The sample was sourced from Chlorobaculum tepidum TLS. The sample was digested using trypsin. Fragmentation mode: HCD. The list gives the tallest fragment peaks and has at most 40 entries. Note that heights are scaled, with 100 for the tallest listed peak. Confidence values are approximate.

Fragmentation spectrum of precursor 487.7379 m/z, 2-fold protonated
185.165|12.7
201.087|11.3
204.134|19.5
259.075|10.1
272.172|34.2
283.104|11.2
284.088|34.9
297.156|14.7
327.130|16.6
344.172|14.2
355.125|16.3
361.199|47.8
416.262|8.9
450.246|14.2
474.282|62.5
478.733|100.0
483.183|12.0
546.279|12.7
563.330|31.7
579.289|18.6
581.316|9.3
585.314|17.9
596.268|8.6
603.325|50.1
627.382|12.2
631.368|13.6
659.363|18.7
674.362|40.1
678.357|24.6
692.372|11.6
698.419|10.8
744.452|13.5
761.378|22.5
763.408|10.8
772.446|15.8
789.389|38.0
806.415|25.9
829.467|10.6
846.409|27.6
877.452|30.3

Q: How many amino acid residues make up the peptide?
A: Residues: 8.

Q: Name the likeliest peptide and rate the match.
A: {"QGDAELWR": 0.99}

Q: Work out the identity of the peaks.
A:
- precursor-H2O²⁺, 478.733
- y3, 474.282
- y4, 603.325
- y2, 361.199
- y5, 674.362
- y6, 789.389
- b3-NH3, 284.088
- y7, 846.409
- y4-H2O, 585.314
- b4-NH3, 355.125
- y2-NH3, 344.172
- b5-H2O, 483.183
- int(AE), 201.087
- b3-H2O, 283.104
- b6-H2O, 596.268

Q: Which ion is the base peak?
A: The ion at m/z 478.733 is precursor-H2O²⁺, corresponding to the whole peptide after loss of water.

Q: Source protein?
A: Methionine--tRNA ligase (metG, P59077), residues 278 to 285.